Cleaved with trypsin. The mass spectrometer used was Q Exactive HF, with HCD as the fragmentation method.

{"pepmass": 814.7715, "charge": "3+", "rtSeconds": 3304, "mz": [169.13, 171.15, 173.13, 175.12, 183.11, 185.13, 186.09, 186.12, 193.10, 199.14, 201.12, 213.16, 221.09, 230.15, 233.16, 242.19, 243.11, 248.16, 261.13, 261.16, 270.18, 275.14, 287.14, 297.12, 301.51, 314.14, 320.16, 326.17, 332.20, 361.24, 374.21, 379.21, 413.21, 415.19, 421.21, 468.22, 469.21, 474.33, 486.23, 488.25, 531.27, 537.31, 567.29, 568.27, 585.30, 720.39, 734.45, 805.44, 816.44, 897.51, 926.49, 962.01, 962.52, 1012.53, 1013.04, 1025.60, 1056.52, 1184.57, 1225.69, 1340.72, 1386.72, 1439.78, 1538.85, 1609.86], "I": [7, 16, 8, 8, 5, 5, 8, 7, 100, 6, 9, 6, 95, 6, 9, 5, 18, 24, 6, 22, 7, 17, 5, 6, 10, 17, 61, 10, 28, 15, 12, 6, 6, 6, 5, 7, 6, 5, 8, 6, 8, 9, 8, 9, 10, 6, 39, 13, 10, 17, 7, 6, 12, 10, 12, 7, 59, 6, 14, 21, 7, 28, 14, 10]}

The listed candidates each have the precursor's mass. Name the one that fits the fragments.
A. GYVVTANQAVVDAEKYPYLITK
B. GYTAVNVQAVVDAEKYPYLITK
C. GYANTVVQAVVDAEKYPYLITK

Candidate A: GYVVTANQAVVDAEKYPYLITK. For the b and y ions, the match counts are 17 for A, 14 for B and 14 for C.

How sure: high
Ions assigned:
  171.15 VV-CO internal
  173.13 VT-CO internal
  183.11 VT-H2O internal
  186.09 AN internal
  193.10 a2
  199.14 VV internal
  201.12 VT internal
  221.09 b2
  230.15 y2-H2O
  243.11 NQ internal
  248.16 y2
  261.13 YP internal
  270.18 AVV internal
  287.14 TAN internal
  314.14 ANQ internal
  320.16 b3
  361.24 y3
  374.21 PYL internal
  413.21 NQAV internal
  415.19 TANQ internal
  421.21 EKY internal
  474.33 y4
  720.39 y12^2
  734.45 y6
  805.44 y14^2
  897.51 y7
  926.49 y16^2
  962.01 y17^2
  962.52 y17^2 M+1
  1012.53 y18^2
  1025.60 y8
  1225.69 y10
  1340.72 y11
  1439.78 y12
  1538.85 y13